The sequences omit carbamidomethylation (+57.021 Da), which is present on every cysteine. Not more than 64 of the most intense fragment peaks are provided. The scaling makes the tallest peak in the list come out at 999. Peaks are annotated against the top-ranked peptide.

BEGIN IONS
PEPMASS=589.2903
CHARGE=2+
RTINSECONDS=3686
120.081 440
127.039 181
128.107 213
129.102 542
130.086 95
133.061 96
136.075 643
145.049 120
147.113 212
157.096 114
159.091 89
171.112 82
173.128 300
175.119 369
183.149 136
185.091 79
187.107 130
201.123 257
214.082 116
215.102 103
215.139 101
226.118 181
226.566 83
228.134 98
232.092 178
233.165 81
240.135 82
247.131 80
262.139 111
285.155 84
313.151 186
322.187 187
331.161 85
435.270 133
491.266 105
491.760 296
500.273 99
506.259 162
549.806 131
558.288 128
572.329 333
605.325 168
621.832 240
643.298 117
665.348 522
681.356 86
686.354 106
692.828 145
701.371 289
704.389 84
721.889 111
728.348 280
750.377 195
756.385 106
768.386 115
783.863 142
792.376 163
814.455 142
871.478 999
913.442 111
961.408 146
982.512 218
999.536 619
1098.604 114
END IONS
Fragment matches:
247.13 → y2 +LD
215.14 → b2 +TL
681.36 → b6
768.39 → b7 +S
750.38 → b7-H2O
913.44 → b8-H2O
136.08 → imm(Y)
Interpretation: TLHTDLSYLD (prob. 30%) or TLHTDISYLD (prob. 30%)
The I/L forms fit the peaks equally well.
Precursor neutral mass: 1176.566 Da

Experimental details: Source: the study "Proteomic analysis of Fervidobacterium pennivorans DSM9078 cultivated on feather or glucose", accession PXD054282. The specimen is from Fervidobacterium pennivorans DSM 9078. Experimental condition: strain: DSM 9078; genome: CP003260. Enzymatic digestion was performed using trypsin. MS used: Orbitrap Exploris 480.